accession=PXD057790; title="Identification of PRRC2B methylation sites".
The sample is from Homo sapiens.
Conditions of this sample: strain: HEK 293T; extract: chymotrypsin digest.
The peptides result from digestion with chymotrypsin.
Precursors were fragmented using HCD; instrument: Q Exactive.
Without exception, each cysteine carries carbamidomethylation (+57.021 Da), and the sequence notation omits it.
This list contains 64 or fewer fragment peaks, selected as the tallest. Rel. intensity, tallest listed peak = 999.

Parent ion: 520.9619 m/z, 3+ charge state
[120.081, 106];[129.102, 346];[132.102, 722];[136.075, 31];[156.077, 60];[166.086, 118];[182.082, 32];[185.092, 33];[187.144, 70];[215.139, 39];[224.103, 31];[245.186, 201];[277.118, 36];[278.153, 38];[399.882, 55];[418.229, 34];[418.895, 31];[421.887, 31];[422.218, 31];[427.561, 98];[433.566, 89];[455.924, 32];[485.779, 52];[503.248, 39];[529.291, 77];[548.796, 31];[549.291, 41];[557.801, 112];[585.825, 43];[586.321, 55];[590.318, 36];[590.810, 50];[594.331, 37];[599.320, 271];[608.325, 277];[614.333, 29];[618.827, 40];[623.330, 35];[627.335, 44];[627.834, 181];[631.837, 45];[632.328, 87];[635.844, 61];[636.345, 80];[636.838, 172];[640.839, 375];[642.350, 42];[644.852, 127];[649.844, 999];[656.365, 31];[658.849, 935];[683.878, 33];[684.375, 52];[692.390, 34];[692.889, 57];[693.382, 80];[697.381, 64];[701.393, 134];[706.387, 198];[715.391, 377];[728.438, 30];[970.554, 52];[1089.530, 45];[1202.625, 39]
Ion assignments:
y1+ +L 132.102
y2+ +L 245.186
b6+ 728.438
b9++ +GNA 485.779
b10++ +S 529.291
b11++ +G 557.801
b12++ +T 608.325
b13++ +T 658.849
b14++ +L 715.391
b11-H2O++ 548.796
b11-NH3++ 549.291
b12-H2O++ 599.320
b13-H2O++ 649.844
b14-H2O++ 706.387
internal TL-CO 187.144
internal TL 215.139
Match: KVTRKDGNASGTTLL
Match confidence: 99%
Other candidates: none close
PTMs: none; Molecular formula: C65H117N21O23; Calculated monoisotopic mass: 1559.8631 Da; Precursor error: +0.5 ppm; Intensity explained: 56%; Backbone bonds with an ion: 7 of 14; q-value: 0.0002; Observed mass: 1559.864 Da